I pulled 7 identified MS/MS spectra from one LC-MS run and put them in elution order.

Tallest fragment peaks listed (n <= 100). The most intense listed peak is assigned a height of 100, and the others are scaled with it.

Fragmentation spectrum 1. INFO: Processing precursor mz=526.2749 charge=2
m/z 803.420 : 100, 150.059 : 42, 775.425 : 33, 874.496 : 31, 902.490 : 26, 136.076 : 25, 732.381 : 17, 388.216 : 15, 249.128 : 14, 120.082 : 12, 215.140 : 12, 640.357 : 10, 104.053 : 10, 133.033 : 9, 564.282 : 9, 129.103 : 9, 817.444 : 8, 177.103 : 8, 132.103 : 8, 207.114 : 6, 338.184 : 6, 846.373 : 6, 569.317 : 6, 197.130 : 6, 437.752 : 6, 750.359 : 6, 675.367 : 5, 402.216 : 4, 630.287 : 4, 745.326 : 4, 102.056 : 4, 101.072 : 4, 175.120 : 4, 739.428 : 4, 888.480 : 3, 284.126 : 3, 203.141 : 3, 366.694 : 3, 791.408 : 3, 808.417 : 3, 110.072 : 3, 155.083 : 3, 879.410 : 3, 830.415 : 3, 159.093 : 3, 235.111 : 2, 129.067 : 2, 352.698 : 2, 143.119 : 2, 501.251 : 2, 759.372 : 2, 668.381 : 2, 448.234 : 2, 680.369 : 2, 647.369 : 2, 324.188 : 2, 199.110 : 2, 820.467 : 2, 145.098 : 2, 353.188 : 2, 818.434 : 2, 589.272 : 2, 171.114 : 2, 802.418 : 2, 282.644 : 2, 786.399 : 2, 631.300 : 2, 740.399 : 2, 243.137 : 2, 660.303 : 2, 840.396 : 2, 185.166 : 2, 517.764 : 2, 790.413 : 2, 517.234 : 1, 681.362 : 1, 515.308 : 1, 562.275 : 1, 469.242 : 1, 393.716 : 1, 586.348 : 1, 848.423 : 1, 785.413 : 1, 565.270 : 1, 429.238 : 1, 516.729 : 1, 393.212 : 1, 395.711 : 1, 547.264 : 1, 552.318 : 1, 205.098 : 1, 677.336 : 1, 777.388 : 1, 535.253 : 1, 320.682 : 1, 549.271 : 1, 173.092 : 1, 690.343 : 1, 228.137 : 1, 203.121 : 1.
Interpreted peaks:
| m/z | ion |
|---|---|
| 150.059 | y1 |
| 249.128 | y2 |
| 817.444 | y9 |
| 888.480 | y10 |
| 235.111 | b2 |
| 448.234 | b4 |
| 562.275 | b6 |
| 675.367 | b7 |
| 338.184 | b7^2 |
| 732.381 | b8 |
| 366.694 | b8^2 |
| 803.420 | b9 |
| 402.216 | b9^2 |
| 902.490 | b10 |
| 785.413 | b9-H2O |
| 786.399 | b9-NH3 |
| 393.212 | b9-H2O^2 |
| 207.114 | a2 |
| 647.369 | a7 |
| 775.425 | a9 |
| 874.496 | a10 |
| 517.764 | precursor-NH3^2 |
| 101.072 | int(AG-CO) |
| 129.067 | int(AG) |
| 143.119 | int(GL-CO) |
| 171.114 | int(GL) |
| 228.137 | int(GGL) |
| 104.053 | immonium M |
| 136.076 | immonium Y |
Proposed sequence: YAGRGGLGAVM (prob. 0.99)
Precursor error: +6.8 ppm | Matched intensity: 61% | Observed mass: 1050.535 Da | Cleavage: one end was not made by the enzyme

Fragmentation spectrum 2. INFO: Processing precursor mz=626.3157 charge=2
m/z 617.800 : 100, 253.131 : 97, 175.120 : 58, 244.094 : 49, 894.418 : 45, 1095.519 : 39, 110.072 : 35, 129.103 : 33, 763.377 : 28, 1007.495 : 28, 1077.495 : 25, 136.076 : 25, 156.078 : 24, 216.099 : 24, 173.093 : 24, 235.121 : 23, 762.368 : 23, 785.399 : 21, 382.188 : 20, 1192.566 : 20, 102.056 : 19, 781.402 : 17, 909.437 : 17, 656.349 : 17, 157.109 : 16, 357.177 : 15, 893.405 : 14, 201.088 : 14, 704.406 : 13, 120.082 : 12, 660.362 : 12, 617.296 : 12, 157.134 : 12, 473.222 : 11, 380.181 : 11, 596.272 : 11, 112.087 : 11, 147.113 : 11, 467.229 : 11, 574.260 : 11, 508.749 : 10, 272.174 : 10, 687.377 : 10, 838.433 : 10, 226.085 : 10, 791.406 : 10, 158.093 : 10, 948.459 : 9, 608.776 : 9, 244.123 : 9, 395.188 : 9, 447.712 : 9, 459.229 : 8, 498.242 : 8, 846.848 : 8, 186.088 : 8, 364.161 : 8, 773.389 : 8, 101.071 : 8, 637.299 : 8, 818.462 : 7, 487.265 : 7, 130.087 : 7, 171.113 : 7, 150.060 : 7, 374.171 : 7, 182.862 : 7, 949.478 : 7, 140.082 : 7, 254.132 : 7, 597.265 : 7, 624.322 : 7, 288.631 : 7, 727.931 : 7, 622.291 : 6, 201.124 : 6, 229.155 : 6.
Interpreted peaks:
| m/z | ion |
|---|---|
| 175.120 | y1 |
| 467.229 | y3 |
| 596.272 | y4 |
| 909.437 | y7 |
| 1095.519 | y8 |
| 656.349 | b5 |
| 785.399 | b6 |
| 948.459 | b7 |
| 1077.495 | b8 |
| 157.109 | y1-H2O |
| 158.093 | y1-NH3 |
| 617.800 | precursor-NH3^2 |
| 102.056 | immonium E |
| 112.087 | immonium R-NH3 |
| 136.076 | immonium Y |
Proposed sequence: RWALEEYER (prob. 0.99)
Precursor error: +9.9 ppm | Matched intensity: 30% | Protein: DNA phosphorothioation-dependent restriction protein DptH (SAMN02745219_01086, A0A1M6E0T0) | Observed mass: 1250.617 Da | Cleavage: one end was not made by the enzyme

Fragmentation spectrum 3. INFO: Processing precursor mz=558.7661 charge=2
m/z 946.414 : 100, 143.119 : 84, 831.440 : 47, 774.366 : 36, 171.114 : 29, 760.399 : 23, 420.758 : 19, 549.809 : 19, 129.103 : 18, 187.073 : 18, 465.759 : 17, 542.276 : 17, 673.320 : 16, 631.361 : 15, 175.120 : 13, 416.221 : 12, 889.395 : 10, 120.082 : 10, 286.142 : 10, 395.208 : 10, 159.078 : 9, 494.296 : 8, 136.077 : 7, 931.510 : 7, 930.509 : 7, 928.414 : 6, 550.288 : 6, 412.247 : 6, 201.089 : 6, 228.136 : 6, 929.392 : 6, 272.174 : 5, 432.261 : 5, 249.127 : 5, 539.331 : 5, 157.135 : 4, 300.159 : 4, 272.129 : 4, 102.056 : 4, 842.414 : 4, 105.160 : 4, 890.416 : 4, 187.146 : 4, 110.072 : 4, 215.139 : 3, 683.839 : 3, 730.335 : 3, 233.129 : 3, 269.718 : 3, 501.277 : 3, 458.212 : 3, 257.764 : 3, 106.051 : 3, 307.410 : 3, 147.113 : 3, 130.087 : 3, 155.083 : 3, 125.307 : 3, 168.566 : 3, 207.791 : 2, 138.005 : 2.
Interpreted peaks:
| m/z | ion |
|---|---|
| 175.120 | y1 |
| 395.208 | y3 |
| 542.276 | y4 |
| 673.320 | y5 |
| 774.366 | y6 |
| 889.395 | y7 |
| 946.414 | y8 |
| 171.114 | b2 |
| 228.136 | b3 |
| 928.414 | y8-H2O |
| 929.392 | y8-NH3 |
| 143.119 | a2 |
| 120.082 | immonium F |
| 136.077 | immonium Y |
Proposed sequence: AVGDTMFYGR (prob. 0.99)
Precursor error: +9.5 ppm | Matched intensity: 50% | Protein: Homoserine dehydrogenase (SAMN02745219_03400, A0A1M6MCQ2) | Observed mass: 1115.518 Da | Cleavage: one end was not made by the enzyme

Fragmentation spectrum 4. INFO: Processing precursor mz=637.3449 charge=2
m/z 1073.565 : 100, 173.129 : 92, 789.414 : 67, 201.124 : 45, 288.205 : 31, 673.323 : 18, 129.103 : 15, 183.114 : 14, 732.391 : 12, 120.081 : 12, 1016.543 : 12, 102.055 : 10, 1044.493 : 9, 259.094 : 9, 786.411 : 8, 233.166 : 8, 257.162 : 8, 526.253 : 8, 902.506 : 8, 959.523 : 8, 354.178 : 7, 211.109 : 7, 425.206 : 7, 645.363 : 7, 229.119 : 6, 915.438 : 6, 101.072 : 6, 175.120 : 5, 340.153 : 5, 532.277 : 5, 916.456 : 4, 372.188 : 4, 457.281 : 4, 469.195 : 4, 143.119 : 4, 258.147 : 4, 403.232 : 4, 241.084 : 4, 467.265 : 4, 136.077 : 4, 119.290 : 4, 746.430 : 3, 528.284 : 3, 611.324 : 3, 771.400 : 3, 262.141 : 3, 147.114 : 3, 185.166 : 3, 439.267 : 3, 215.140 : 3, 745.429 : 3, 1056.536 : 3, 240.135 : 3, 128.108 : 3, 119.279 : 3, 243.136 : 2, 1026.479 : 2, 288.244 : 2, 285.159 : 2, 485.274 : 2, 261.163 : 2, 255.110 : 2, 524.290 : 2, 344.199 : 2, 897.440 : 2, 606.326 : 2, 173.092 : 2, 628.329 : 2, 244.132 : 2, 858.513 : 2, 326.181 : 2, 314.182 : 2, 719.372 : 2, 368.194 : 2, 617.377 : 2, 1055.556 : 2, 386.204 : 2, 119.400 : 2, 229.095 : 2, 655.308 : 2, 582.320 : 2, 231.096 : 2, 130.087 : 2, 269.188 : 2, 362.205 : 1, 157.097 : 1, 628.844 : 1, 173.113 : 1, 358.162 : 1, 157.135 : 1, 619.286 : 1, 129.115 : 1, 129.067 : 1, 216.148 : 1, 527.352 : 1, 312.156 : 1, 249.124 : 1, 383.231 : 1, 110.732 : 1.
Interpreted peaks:
| m/z | ion |
|---|---|
| 175.120 | y1 |
| 288.205 | y2 |
| 403.232 | y3 |
| 532.277 | y4 |
| 645.363 | y5 |
| 732.391 | y6 |
| 789.414 | y7 |
| 902.506 | y8 |
| 959.523 | y9 |
| 1016.543 | y10 |
| 1073.565 | y11 |
| 201.124 | b2 |
| 258.147 | b3 |
| 372.188 | b5 |
| 485.274 | b6 |
| 386.204 | y3-NH3 |
| 771.400 | y7-H2O |
| 1055.556 | y11-H2O |
| 1056.536 | y11-NH3 |
| 528.284 | y11-H2O^2 |
| 183.114 | b2-H2O |
| 240.135 | b3-H2O |
| 354.178 | b5-H2O |
| 467.265 | b6-H2O |
| 524.290 | b7-H2O |
| 611.324 | b8-H2O |
| 173.129 | a2 |
| 457.281 | a6 |
| 129.103 | int(VG-CO) |
| 157.097 | int(VG) |
| 215.140 | int(LE-CO) |
| 229.119 | int(DI) |
| 243.136 | int(LE) |
| 285.159 | int(GGGI) |
| 340.153 | int(LED-H2O) |
| 358.162 | int(LED) |
| 102.055 | immonium E |
| 129.115 | immonium R |
Proposed sequence: TVGGGIGSLEDIR (prob. 0.99)
Precursor error: +6.2 ppm | Matched intensity: 71% | Observed mass: 1272.675 Da | Cleavage: one end was not made by the enzyme

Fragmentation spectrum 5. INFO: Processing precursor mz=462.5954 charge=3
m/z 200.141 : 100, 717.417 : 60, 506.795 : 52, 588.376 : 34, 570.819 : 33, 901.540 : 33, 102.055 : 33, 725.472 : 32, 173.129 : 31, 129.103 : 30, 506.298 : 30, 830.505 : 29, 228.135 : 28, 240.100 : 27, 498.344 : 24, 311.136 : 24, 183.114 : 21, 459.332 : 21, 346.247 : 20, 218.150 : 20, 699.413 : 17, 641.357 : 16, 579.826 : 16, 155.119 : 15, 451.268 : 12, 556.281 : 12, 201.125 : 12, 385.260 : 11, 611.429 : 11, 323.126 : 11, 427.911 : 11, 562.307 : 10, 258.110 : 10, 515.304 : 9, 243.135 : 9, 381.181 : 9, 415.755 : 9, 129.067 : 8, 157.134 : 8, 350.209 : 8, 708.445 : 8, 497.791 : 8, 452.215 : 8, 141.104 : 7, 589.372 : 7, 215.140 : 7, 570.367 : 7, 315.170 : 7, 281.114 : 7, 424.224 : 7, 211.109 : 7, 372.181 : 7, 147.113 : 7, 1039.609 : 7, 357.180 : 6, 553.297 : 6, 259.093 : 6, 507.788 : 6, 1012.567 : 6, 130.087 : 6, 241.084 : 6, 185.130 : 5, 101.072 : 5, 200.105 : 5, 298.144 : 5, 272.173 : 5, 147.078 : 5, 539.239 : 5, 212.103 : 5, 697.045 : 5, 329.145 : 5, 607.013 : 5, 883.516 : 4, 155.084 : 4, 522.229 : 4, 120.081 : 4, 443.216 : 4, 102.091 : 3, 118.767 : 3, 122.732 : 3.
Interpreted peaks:
| m/z | ion |
|---|---|
| 147.113 | y1 |
| 218.150 | y2 |
| 346.247 | y3 |
| 459.332 | y4 |
| 588.376 | y5 |
| 717.417 | y6 |
| 830.505 | y7 |
| 415.755 | y7^2 |
| 901.540 | y8 |
| 451.268 | y8^2 |
| 515.304 | y9^2 |
| 579.826 | y10^2 |
| 228.135 | b2 |
| 357.180 | b3 |
| 556.281 | b5 |
| 129.103 | y1-H2O |
| 130.087 | y1-NH3 |
| 201.125 | y2-NH3 |
| 570.367 | y5-H2O |
| 699.413 | y6-H2O |
| 350.209 | y6-H2O^2 |
| 1012.567 | y9-NH3 |
| 506.298 | y9-H2O^2 |
| 506.795 | y9-NH3^2 |
| 570.819 | y10-H2O^2 |
| 211.109 | b2-NH3 |
| 200.141 | a2 |
| 157.134 | int(AL-CO) |
| 185.130 | int(AL) |
| 200.105 | int(QA) |
| 215.140 | int(LE-CO) |
| 240.100 | int(EQ-H2O) |
| 241.084 | int(EE-H2O) |
| 243.135 | int(LE) |
| 258.110 | int(EQ) |
| 259.093 | int(EE) |
| 311.136 | int(EQA-H2O) |
| 329.145 | int(EQA) |
| 372.181 | int(LEE) |
| 443.216 | int(ALEE) |
| 101.072 | immonium Q |
| 102.055 | immonium E |
Proposed sequence: NLEQALEELKAK (prob. 0.99)
Precursor error: +5.9 ppm | Matched intensity: 69% | Protein: Methylmalonyl-CoA epimerase (SAMN02745219_00418, A0A1M6BJE1) | Observed mass: 1384.764 Da | Cleavage: one end was not made by the enzyme

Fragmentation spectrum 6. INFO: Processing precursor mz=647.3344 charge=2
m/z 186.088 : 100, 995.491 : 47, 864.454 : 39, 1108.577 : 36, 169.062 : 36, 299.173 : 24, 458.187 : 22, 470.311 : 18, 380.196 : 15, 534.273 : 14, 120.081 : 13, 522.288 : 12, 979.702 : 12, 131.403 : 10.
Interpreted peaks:
| m/z | ion |
|---|---|
| 864.454 | y7 |
| 995.491 | y8 |
| 1108.577 | y9 |
| 186.088 | b2 |
| 299.173 | b3 |
| 169.062 | b2-NH3 |
| 458.187 | int(DLND) |
| 120.081 | immonium F |
Proposed sequence: GQLMDLNDLFK (prob. 0.90)
Precursor error: +8.3 ppm | Matched intensity: 80% | Observed mass: 1292.654 Da | Cleavage: one end was not made by the enzyme

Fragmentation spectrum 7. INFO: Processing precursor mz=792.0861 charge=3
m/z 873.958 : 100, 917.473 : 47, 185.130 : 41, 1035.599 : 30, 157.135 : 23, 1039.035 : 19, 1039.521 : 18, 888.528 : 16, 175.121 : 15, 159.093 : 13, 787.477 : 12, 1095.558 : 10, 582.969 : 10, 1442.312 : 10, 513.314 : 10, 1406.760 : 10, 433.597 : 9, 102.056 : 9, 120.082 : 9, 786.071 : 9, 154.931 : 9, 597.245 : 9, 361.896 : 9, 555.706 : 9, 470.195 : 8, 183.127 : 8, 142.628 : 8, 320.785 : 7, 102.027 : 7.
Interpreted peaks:
| m/z | ion |
|---|---|
| 175.121 | y1 |
| 787.477 | y6 |
| 888.528 | y7 |
| 1035.599 | y8 |
| 1406.760 | y11 |
| 873.958 | y15^2 |
| 917.473 | y16^2 |
| 1039.035 | y18^2 |
| 1095.558 | y19^2 |
| 185.130 | b2 |
| 157.135 | a2 |
| 786.071 | precursor-H2O^3 |
| 470.195 | int(PGGEE) |
| 102.056 | immonium E |
| 120.082 | immonium F |
| 159.093 | immonium W |
Proposed sequence: ALLGWSPGGEEEIFTLEELKR (prob. 0.90)
Precursor error: +6.2 ppm | Matched intensity: 75% | Protein: Glutamate--tRNA ligase (gltX, A0A1M6G3F8) | Observed mass: 2373.236 Da | Cleavage: one end was not made by the enzyme

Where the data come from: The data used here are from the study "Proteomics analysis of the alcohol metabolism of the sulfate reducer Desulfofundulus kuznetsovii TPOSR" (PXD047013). The sample was sourced from Desulfofundulus sp. TPOSR. Conditions of this sample: strain: TPOSR (DSM 110707); genome: GCF_011393055.1; material: cells; treatment: methanol (20 mM) as electron donor; time: mid-exponential phase. Enzyme: trypsin. MS2 spectra: HCD, acquired on Orbitrap Exploris 480.